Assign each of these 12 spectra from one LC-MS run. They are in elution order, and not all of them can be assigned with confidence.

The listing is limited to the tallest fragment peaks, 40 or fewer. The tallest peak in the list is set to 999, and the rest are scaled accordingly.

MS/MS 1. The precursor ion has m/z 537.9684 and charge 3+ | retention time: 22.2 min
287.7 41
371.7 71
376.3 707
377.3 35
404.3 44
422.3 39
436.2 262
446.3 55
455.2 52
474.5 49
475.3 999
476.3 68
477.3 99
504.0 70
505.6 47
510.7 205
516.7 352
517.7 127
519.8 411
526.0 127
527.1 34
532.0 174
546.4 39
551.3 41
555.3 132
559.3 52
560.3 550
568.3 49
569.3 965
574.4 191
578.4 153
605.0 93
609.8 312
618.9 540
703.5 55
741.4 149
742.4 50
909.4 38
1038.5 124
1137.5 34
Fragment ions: y3++ at 287.7 | y1 at 376.3 | y1 13C at 377.3 | b10-H2O++ at 446.3 | b10++ at 455.2 | y2 at 475.3 | y2 13C at 476.3 | b11-H2O++ at 510.7 | b11++ at 519.8 | precursor-H2O+++ at 532.0 | b12-H2O++ at 560.3 | b12++ at 569.3 | y3 at 574.4 | b13-H2O++ at 609.8 | b13++ at 618.9 | y4 at 703.5 | b10 at 909.4 | b11 at 1038.5 | b12 at 1137.5
Assignment: TVHAGEVGSAEVVK[TMT6plex]
Match probability: 80%
Measured neutral mass: 1610.883 Da

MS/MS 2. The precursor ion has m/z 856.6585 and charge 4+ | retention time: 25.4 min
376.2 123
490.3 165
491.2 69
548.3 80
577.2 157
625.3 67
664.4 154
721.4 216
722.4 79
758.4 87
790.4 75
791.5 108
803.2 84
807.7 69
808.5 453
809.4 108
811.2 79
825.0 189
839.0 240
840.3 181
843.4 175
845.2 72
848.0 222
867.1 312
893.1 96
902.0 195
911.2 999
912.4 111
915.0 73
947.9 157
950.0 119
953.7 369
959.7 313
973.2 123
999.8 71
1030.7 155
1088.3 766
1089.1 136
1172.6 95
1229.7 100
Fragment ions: y1 at 376.2 | y2 at 490.3 | y2 13C at 491.2 | b7 at 548.3 | y3 at 577.2 | y11++ at 625.3 | y4 at 664.4 | y5 at 721.4 | y5 13C at 722.4 | y6 at 808.5 | y6 13C at 809.4 | b10-H2O at 811.2 | b21-H2O++ at 902.0 | b21++ at 911.2 | b22++ or y29+++ at 959.7 | b24++ at 1030.7 | b25++ at 1088.3 | b28++ at 1229.7
Assignment: AGSSASSPPSASSSPHPSAAVPAADPADSASGSSNK[TMT6plex]
Match probability: 90%
Share of listed intensity explained: 57%
Bond coverage: 11 of 35
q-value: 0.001
Measured neutral mass: 3422.605 Da

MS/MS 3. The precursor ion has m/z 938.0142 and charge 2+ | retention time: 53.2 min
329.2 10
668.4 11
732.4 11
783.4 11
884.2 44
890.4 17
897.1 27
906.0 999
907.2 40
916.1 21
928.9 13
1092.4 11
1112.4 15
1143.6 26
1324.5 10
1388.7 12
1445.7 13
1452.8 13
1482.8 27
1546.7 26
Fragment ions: b1 at 329.2 | y6 at 732.4 | b6 at 783.4 | y8 at 890.4 | b10 at 1143.6 | y13 at 1388.7 | y14 at 1445.7 | b13 at 1452.8 | y15 at 1546.7
Assignment: [TMT6plex]-VTGPQATTGTPLVTM[Oxidation]R
Match probability: 90%
Share of listed intensity explained: 10%
Bond coverage: 7 of 15
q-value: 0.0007
Measured neutral mass: 1874.014 Da

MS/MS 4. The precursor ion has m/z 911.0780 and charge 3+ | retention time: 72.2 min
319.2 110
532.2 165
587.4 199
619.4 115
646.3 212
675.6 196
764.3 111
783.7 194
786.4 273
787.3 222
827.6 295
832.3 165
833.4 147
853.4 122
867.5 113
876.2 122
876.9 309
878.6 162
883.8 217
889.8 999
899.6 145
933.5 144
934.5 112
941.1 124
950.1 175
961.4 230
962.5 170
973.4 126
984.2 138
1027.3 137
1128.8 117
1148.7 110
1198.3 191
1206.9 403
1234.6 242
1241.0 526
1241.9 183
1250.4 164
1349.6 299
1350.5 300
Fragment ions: y3 at 319.2 | y6 at 532.2 | y7 at 646.3 | y8 at 832.3 | b6 at 878.6 | y17-H2O++ or y17-NH3++ at 889.8 | b16-H2O++ at 941.1 | b16++ at 950.1 | y9 at 961.4 | y9 13C at 962.5 | b19++ at 1128.8 | b21++ at 1206.9 | b22-H2O++ at 1241.0 | b10 or b22++ at 1250.4 | b11 at 1349.6 | b11 13C at 1350.5
Assignment: [TMT6plex]-YESGPDGGEEVSM[Oxidation]SVEWNGGVSGR selected as M+1
Match probability: 85%
Share of listed intensity explained: 51%
Bond coverage: 8 of 23
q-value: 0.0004
Measured neutral mass: 2730.212 Da (M+1 peak)

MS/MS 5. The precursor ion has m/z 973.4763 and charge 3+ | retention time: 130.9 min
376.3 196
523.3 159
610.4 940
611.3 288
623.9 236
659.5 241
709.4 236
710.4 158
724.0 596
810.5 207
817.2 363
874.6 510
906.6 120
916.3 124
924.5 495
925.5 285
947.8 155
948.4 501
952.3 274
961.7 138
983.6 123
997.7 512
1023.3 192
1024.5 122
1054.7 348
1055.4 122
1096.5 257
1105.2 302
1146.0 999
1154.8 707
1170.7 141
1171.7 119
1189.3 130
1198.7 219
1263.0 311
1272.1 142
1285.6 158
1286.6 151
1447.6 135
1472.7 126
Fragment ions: y1 at 376.3 | y2 at 523.3 | y3 at 610.4 | y3 13C at 611.3 | b9++ at 623.9 | b10++ at 659.5 | y4 at 709.4 | b11++ at 724.0 | y5 at 810.5 | b12++ at 817.2 | b13++ at 874.6 | y6-H2O at 906.6 | y6 at 924.5 | y6 13C at 925.5 | b14++ at 948.4 | b15++ at 997.7 | b16++ at 1054.7 | b17++ at 1105.2 | b18-H2O++ or b18-NH3++ at 1146.0 | b18++ at 1154.8 | y8 at 1170.7 | y8 13C at 1171.7 | y9 at 1285.6 | y9 13C at 1286.6
Assignment: [TMT6plex]-GSEHLNSYEAEWDM[Oxidation]VNTVSFK[TMT6plex] selected as M+1
Match probability: 80%
Next best: [TMT6plex]-GSEHLNSYEAEWDM[Oxidation]VN[Deamidated]TVSFK[TMT6plex] 15%
Measured neutral mass: 2917.407 Da (M+1 peak)

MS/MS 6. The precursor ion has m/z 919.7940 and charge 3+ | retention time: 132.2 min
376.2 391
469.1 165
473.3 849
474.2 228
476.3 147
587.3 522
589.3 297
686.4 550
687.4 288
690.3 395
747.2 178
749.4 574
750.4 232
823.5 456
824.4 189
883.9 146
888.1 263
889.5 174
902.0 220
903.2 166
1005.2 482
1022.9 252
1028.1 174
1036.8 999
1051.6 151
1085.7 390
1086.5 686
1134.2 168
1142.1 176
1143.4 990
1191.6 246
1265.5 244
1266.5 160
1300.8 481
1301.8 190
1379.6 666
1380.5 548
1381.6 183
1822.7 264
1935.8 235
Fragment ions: y1 at 376.2 | y6++ at 469.1 | y2 at 473.3 | y2 13C at 474.2 | b2 at 476.3 | y3 at 587.3 | b3 at 589.3 | y4 at 686.4 | y4 13C at 687.4 | b9++ or y10++ at 690.3 | y11++ at 747.2 | b4 at 749.4 | b4 13C at 750.4 | y5 at 823.5 | y5 13C at 824.4 | y15++ at 1005.2 | b15++ at 1036.8 | y7 at 1051.6 | b17-H2O++ at 1134.2 | b17++ at 1143.4 | b18++ at 1191.6 | b9 at 1379.6 | b9 13C at 1380.5
Assignment: [TMT6plex]-FVLC[Carbamidomethyl]PEC[Carbamidomethyl]EN[Deamidated]PETDLHVNPK[TMT6plex]
Match probability: 80%
Measured neutral mass: 2756.360 Da

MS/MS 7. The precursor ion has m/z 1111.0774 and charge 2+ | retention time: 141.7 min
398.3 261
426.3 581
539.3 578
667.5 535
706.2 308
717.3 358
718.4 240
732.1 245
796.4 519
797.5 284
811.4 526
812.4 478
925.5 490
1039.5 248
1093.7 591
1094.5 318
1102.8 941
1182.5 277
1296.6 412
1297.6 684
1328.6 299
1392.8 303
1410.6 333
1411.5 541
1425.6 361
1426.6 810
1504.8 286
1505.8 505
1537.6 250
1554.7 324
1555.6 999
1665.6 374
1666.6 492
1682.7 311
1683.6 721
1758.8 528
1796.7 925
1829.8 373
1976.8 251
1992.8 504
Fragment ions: a2 at 398.3 | b2 at 426.3 | b3 at 539.3 | b4 at 667.5 | b5 at 796.4 | b5 13C at 797.5 | y7 at 811.4 | b6 at 925.5 | b7 at 1039.5 | y10 at 1182.5 | y11 at 1296.6 | b10 at 1410.6 | y12 at 1425.6 | y13-NH3 at 1537.6 | y13 at 1554.7 | y14 at 1682.7
Assignment: [TMT6plex]-PVLQEENNQESFIAFAR
Match probability: 90%
Share of listed intensity explained: 34%
Bond coverage: 7 of 16
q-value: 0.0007
Measured neutral mass: 2220.140 Da

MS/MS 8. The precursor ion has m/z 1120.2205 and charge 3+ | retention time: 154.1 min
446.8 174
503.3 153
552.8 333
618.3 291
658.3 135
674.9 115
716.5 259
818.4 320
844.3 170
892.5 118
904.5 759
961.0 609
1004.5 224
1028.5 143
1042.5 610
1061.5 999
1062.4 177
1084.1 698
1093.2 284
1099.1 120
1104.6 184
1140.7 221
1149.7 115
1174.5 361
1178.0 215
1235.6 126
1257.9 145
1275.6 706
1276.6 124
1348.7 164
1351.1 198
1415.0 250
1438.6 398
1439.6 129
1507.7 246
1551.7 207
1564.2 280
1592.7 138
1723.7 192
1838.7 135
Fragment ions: b7++ at 446.8 | b8++ at 503.3 | b9++ at 552.8 | b10++ at 618.3 | y6 at 658.3 | b11++ at 674.9 | b12-H2O++ at 716.5 | b14++ at 818.4 | y8 at 844.3 | b7 at 892.5 | b16++ at 904.5 | b17++ at 961.0 | y9 at 1004.5 | b18++ at 1042.5 | y10 at 1061.5 | b19-H2O++ at 1084.1 | b19++ at 1093.2 | b9 at 1104.6 | b20-H2O++ at 1140.7 | b20++ at 1149.7 | y11 at 1174.5 | b21++ or y22++ at 1178.0 | b10 at 1235.6 | b22++ at 1257.9 | y12 at 1275.6 | y12 13C at 1276.6 | b11 at 1348.7 | b24++ or y25-H2O++ at 1351.1 | b25++ at 1415.0 | y13 at 1438.6 | y13 13C at 1439.6 | b27++ at 1507.7 | y14 at 1551.7 | b28++ at 1564.2 | b29++ at 1592.7 | y16 at 1723.7 | y17 at 1838.7
Assignment: [TMT6plex]-VAS[Dehydrated]GNDHLVMLTADGDLYTLGC[Carbamidomethyl]GEQGQLGR
Match probability: 55%
Next best: [TMT6plex]-VASGND[Dehydrated]HLVMLTADGDLYTLGC[Carbamidomethyl]GEQGQLGR 25%
Measured neutral mass: 3357.640 Da

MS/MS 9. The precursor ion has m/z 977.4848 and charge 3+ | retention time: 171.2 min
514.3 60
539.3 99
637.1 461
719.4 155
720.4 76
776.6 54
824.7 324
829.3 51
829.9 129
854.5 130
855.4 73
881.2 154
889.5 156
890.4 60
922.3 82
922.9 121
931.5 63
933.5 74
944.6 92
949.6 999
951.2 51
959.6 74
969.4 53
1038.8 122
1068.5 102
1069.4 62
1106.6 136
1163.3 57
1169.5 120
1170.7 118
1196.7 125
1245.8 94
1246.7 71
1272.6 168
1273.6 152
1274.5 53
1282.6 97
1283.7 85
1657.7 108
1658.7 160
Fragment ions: y5 at 539.3 | b9++ at 637.1 | b4 at 719.4 | b4 13C at 720.4 | b5 at 776.6 | b12++ at 824.7 | y15++ at 829.3 | y8 at 854.5 | y8 13C at 855.4 | b13++ at 881.2 | b6 at 889.5 | b6 13C at 890.4 | b14-NH3++ or b14-H2O++ at 922.9 | b14++ at 931.5 | y9 at 969.4 | b16++ at 1038.8 | y10 at 1068.5 | y10 13C at 1069.4 | y11 at 1169.5 | b20++ at 1245.8 | b9 at 1272.6 | b9 13C at 1273.6 | y12 at 1282.6 | y12 13C at 1283.7 | y15 at 1657.7
Assignment: [TMT6plex]-QVFDGLHMDPYDLTVDSLDVHAGR selected as M+1
Match probability: 99%
Share of listed intensity explained: 58%
Bond coverage: 11 of 23
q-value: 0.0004
Measured neutral mass: 2929.433 Da (M+1 peak)

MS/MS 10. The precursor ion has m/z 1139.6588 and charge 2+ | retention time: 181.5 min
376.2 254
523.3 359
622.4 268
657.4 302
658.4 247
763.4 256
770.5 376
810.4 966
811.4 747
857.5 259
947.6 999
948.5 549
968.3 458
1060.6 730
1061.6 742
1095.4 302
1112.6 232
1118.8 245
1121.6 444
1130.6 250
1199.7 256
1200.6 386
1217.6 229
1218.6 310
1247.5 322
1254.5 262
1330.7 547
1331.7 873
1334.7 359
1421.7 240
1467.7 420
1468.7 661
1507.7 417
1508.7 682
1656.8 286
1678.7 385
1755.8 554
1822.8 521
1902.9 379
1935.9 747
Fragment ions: y1 at 376.2 | y2 at 523.3 | y3 at 622.4 | b5 at 657.4 | b14++ at 763.4 | b6 at 770.5 | y5 at 810.4 | b7 at 857.5 | y6 at 947.6 | y6 13C at 948.5 | y17++ at 968.3 | y7 at 1060.6 | b10 at 1118.8 | b11-H2O at 1199.7 | b11 at 1217.6 | b12 at 1330.7 | b13 at 1467.7 | y12 at 1507.7
Assignment: [TMT6plex]-ILGSGISSSSVLHGMVFK[TMT6plex] selected as M+1
Match probability: 99%
Share of listed intensity explained: 44%
Bond coverage: 12 of 17
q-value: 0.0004
Measured neutral mass: 2277.303 Da (M+1 peak)

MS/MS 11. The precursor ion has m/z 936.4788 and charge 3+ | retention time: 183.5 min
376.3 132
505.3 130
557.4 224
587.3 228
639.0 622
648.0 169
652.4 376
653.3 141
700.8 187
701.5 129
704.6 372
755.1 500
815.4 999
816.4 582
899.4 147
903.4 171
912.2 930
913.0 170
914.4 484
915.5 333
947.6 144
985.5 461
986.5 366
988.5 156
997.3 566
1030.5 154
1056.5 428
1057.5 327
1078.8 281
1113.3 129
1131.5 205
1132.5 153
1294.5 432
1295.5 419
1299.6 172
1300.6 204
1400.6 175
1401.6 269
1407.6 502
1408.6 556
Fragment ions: y1 at 376.3 | y2 at 505.3 | b3 at 587.3 | b9++ at 648.0 | y3 at 652.4 | y3 13C at 653.3 | y10++ at 700.8 | b10++ at 704.6 | b11++ at 755.1 | y4 at 815.4 | y4 13C at 816.4 | b6 at 899.4 | b14-H2O++ or b14-NH3++ at 903.4 | b14++ at 912.2 | y5 at 914.4 | y5 13C at 915.5 | b15++ at 947.6 | y6 at 985.5 | y6 13C at 986.5 | b16++ at 997.3 | b7 at 1030.5 | y7 at 1056.5 | y7 13C at 1057.5 | b17++ at 1078.8 | b8 at 1131.5 | b8 13C at 1132.5 | b9 at 1294.5 | b9 13C at 1295.5 | y9 at 1299.6 | y10 at 1400.6 | b10 at 1407.6
Assignment: [TMT6plex]-ELDPTNMTYITN[Deamidated]QAAVYFEK[TMT6plex]
Match probability: 75%
Next best: [TMT6plex]-ELDPTNMTYITNQ[Deamidated]AAVYFEK[TMT6plex] 20%
Measured neutral mass: 2806.415 Da

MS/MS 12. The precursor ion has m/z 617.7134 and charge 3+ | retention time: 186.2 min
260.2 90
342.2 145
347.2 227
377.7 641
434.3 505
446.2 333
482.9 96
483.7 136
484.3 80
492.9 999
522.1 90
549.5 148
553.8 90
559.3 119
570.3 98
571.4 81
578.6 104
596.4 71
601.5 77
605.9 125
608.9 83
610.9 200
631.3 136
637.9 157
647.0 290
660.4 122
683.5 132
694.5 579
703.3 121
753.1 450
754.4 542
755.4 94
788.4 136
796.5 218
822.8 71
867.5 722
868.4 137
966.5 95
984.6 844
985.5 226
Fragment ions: y2 at 260.2 | y3 at 347.2 | b6++ at 377.7 | b7++ at 434.3 | y4 at 446.2 | b8++ at 482.9 | y9-H2O++ at 483.7 | y9++ at 492.9 | y10++ at 549.5 | y5 at 559.3 | b4 at 570.3 | b10++ at 596.4 | b11-H2O++ at 637.9 | b11++ at 647.0 | y6 at 660.4 | b5 at 683.5 | b12-H2O++ at 694.5 | b12++ at 703.3 | b13++ at 753.1 | b6 at 754.4 | b6 13C at 755.4 | y7 at 788.4 | b14++ at 796.5 | b15-H2O++ at 822.8 | b7 at 867.5 | b7 13C at 868.4 | y9-H2O at 966.5 | y9 at 984.6 | y9 13C at 985.5
Assignment: [TMT6plex]-VPGSIALPVQTLVSAR[Methyl]
Match probability: 90%
Share of listed intensity explained: 87%
Bond coverage: 11 of 15
Measured neutral mass: 1850.118 Da

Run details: Origin (species): Homo sapiens. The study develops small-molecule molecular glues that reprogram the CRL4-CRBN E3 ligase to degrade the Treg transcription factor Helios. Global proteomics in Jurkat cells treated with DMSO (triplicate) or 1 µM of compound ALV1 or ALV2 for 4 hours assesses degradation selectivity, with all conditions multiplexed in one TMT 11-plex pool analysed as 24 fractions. Experimental condition: run type: fraction series; strain: Jurkat; material: cells; health: T-cell acute lymphoblastic leukemia cell line; time: 4 hours; tmt channels: vehicle (DMSO) x3, ALV1 1 µM, ALV2 1 µM; fraction: 6. The protein sample was treated with trypsin for digestion. Instrument used: Orbitrap Fusion Lumos. Fragmentation used: CID. Fragment tolerance: 0.5 m/z.